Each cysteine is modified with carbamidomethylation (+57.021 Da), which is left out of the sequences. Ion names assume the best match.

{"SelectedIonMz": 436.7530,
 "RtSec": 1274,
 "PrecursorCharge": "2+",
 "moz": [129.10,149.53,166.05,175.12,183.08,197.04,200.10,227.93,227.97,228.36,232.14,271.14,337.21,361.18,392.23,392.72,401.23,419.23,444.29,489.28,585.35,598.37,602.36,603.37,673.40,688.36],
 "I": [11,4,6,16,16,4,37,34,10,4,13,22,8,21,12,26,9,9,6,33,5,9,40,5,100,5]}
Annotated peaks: y1 at 175.12 | b2-NH3 at 183.08 | b2 at 200.10 | y2 at 232.14 | b3 at 271.14 | y6²⁺ at 337.21 | y3 at 361.18 | y7-H2O²⁺ at 392.23 | y7-NH3²⁺ at 392.72 | y7²⁺ at 401.23 | y4 at 489.28 | y5 at 602.36 | y6 at 673.40
Top candidate: AQALKEGR
P(correct): 99%
Molecular formula: C36H65N13O12
Theoretical neutral mass: 871.4876 Da
Precursor error: +4.4 ppm
Measured neutral mass: 871.491 Da
Order taken from the database: none

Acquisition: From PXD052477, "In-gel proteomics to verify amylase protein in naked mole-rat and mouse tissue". The study covers Mus musculus and Heterocephalus glaber. The study asks how naked mole-rat hearts handle glycogen under anoxia and whether amylase protein is present in naked mole-rat and mouse organs. Heart, liver and brain homogenates from both species were separated by SDS-PAGE, and bands in the expected amylase size ranges were excised and analysed by proteomics to verify amylase. Recorded for this sample: extract: in-gel tryptic digest. Digestion was done with trypsin. The instrument was Orbitrap Exploris 480, and the fragmentation method was HCD.